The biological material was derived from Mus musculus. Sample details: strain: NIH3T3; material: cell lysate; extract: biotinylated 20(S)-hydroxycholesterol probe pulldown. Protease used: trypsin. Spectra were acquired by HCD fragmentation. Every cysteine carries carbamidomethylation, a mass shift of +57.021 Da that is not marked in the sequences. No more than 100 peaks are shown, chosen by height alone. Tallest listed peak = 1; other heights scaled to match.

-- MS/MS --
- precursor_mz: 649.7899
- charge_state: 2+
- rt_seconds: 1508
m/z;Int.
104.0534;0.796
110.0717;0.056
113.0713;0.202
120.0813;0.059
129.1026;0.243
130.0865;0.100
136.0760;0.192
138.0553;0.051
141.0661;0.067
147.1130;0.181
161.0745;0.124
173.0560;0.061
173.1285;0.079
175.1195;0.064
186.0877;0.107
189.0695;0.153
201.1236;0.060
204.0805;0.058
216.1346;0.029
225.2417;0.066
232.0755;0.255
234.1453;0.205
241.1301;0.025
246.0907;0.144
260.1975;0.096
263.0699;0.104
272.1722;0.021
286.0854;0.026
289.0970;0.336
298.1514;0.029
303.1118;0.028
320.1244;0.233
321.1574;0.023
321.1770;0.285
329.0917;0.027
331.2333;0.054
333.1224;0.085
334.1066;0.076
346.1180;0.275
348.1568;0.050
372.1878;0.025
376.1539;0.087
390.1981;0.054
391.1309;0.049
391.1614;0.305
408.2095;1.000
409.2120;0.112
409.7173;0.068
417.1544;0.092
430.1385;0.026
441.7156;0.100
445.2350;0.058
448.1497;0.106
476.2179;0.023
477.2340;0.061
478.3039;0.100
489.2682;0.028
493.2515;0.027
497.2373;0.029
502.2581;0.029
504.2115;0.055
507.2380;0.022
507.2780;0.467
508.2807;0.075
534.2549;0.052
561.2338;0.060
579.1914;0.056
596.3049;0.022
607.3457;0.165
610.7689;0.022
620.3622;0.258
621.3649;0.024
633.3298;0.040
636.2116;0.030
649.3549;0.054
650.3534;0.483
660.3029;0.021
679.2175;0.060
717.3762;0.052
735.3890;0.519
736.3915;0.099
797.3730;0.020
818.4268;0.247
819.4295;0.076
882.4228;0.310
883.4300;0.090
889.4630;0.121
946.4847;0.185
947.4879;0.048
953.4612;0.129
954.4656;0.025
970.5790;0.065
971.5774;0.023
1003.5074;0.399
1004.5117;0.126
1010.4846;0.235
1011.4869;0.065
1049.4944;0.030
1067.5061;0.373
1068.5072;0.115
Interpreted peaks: immonium M at 104.0534, y1-H2O+ at 129.1026, y1-NH3+ at 130.0865, y1+ at 147.1130, MG-CO internal at 161.0745, GGA internal at 186.0877, MG internal at 189.0695, a2+ at 204.0805, y2-H2O+ at 216.1346, b2+ at 232.0755, y2+ at 234.1453, MGG internal at 246.0907, M(ox)D internal at 263.0699, b3+ at 289.0970, y3+ at 321.1770, GGAM(ox) internal at 333.1224, AM(ox)D internal at 334.1066, b4+ at 346.1180, M(ox)DL internal at 376.1539, y4-H2O+ at 390.1981, GAM(ox)D internal at 391.1309, y4+ at 408.2095, y4+ iso1 at 409.2120, y8-CH4SO++ at 409.7173, b5+ at 417.1544, y8++ at 441.7156, y9-CH4SO++ at 445.2350, y9++ at 477.2340, y5-H2O+ at 489.2682, y10-NH3++ at 497.2373, y11-CH4SO++ at 502.2581, y5+ at 507.2780, y5+ iso1 at 508.2807, y11++ at 534.2549, y6+ at 620.3622, y6+ iso1 at 621.3649, b7+ at 679.2175, y7-H2O+ at 717.3762, y7+ at 735.3890, y7+ iso1 at 736.3915, y8-CH4SO+ at 818.4268, y8-CH4SO+ iso1 at 819.4295, y8+ at 882.4228, y8+ iso1 at 883.4300, y9-CH4SO+ at 889.4630, y10-CH4SO+ at 946.4847, y10-CH4SO+ iso1 at 947.4879, y9+ at 953.4612, y9+ iso1 at 954.4656, y11-CH4SO+ at 1003.5074, y11-CH4SO+ iso1 at 1004.5117, y10+ at 1010.4846, y10+ iso1 at 1011.4869, y11-H2O+ at 1049.4944, y11+ at 1067.5061, y11+ iso1 at 1068.5072
Putative peptide: (carb)-GMGGAM(ox)DLVSSSK
How sure: fair
Observed mass: 1297.565 Da